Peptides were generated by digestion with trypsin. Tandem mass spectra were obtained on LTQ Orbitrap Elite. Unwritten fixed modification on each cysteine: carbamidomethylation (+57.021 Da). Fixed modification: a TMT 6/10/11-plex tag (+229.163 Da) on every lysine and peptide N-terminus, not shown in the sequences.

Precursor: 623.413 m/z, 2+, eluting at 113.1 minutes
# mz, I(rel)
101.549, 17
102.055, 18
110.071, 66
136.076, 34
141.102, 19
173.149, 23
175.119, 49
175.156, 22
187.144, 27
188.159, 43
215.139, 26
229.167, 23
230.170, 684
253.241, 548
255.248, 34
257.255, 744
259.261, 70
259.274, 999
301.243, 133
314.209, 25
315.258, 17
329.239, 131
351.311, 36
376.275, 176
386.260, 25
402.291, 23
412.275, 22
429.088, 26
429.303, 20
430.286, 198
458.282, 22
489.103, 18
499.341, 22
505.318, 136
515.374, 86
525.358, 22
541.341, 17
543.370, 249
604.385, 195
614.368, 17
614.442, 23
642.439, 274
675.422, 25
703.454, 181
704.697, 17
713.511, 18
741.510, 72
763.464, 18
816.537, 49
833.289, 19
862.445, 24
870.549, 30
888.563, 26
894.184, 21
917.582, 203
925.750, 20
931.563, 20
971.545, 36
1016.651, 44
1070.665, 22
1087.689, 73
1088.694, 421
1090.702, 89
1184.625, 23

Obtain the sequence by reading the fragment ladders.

The precursor at m/z 623.413, charge 2+, has a neutral mass of 1244.811 Da.

With water plus a proton (19.018) as the starting point, the y ladder from the C-terminus reads:
y1 376.275: +357.257 = K(+229.16)
y2 505.318: +129.043 = E
y3 604.385: +99.067 = V
y4 703.454: +99.069 = V
y5 816.537: +113.083 = L/I
y6 917.582: +101.045 = T
Remainder from the last y ion to MH+: 328.24 = V with the terminal +229.16

b ions read from the N-terminal end; the starting point is a proton (1.007):
b1 329.239: +328.232 = V with the terminal +229.16
b2 430.286: +101.047 = T
b3 543.370: +113.084 = L/I
b4 642.439: +99.069 = V
b5 741.510: +99.071 = V
b6 870.549: +129.039 = E
What is left from the last b ion to MH+ less water: 357.26 = K(+229.16)

Calculated mass 1244.811 Da; matched peptide VTIVVEK. Telling L from I takes more than these masses.

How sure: 99%
Peak labels: 376.28 is y1 | 505.32 is y2 | 604.39 is y3 | 703.45 is y4 | 816.54 is y5 | 917.58 is y6 | 329.24 is b1 | 430.29 is b2 | 543.37 is b3 | 642.44 is b4 | 741.51 is b5 | 870.55 is b6 | 412.28 is b2-H2O | 525.36 is b3-H2O | 301.24 is a1 | 402.29 is a2 | 515.37 is a3 | 614.44 is a4 | 713.51 is a5 | 314.21 is int. TIV | 102.06 is imm(E) | 230.17 is intact tag